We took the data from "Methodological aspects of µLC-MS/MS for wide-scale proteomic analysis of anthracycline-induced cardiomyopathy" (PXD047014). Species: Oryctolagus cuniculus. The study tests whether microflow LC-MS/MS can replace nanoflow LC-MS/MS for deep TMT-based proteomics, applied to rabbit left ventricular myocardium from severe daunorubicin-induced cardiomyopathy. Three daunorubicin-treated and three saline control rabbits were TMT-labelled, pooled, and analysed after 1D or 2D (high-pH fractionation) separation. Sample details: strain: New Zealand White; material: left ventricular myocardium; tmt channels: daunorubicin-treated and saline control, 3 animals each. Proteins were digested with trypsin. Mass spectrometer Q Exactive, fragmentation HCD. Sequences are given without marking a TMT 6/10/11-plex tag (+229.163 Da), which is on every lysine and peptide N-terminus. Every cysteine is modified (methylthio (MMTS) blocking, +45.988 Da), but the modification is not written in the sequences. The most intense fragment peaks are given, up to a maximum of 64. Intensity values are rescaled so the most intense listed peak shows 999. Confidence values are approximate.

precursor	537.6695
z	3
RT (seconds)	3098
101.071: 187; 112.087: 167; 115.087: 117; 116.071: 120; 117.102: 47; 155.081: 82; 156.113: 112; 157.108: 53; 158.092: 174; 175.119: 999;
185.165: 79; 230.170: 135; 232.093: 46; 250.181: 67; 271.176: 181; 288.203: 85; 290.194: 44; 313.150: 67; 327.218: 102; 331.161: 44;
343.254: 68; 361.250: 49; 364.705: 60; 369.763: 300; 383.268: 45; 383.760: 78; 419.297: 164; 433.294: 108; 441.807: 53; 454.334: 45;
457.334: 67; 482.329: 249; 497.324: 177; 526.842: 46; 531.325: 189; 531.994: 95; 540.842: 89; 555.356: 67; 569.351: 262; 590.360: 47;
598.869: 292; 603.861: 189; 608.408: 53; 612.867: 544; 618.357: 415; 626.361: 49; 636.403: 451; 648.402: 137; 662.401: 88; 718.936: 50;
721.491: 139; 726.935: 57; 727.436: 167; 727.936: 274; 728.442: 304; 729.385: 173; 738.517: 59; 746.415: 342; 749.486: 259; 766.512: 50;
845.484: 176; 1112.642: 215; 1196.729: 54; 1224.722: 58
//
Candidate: LRPGIVQSGSVIR - firm, 99%
Molecular formula: C68[13C]4H128N21[15N]O19 | Theoretical neutral mass: 1609.9831 Da | Error: +2.2 ppm | Explained intensity: 71% | Bonds covered: 11 of 12 | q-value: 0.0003 | Protein match: Basement membrane-specific heparan sulfate proteoglycan core protein (HSPG2, G1TN89) | Organism: Oryctolagus cuniculus | Observed mass: 1609.987 Da
Labelled peaks: 175.119 -> y1, 288.203 -> y2, 531.325 -> y5, 618.357 -> y6, 746.415 -> y7, 845.484 -> y8, 1112.642 -> y11, 343.254 -> b1, 250.181 -> b2²⁺, 327.218 -> b4²⁺, 766.512 -> b5, 383.760 -> b5²⁺, 433.294 -> b6²⁺, 497.324 -> b7²⁺, 540.842 -> b8²⁺, 569.351 -> b9²⁺, 1224.722 -> b10, 612.867 -> b10²⁺, 662.401 -> b11²⁺, 718.936 -> b12²⁺, 157.108 -> y1-H2O, 158.092 -> y1-NH3, 271.176 -> y2-NH3, 729.385 -> y7-NH3, 364.705 -> y7-H2O²⁺, 626.361 -> y12-NH3²⁺, 482.329 -> b2-NH3, 290.194 -> b3-NH3²⁺, 636.403 -> b4-NH3, 749.486 -> b5-NH3, 603.861 -> b10-H2O²⁺, 738.517 -> a5, 1196.729 -> a10, 531.994 -> precursor-NH3³⁺, 155.081 -> int(PG), 232.093 -> int(SGS), 331.161 -> int(SGSV), 101.071 -> imm Q, 112.087 -> imm R-NH3, 230.170 -> tag ion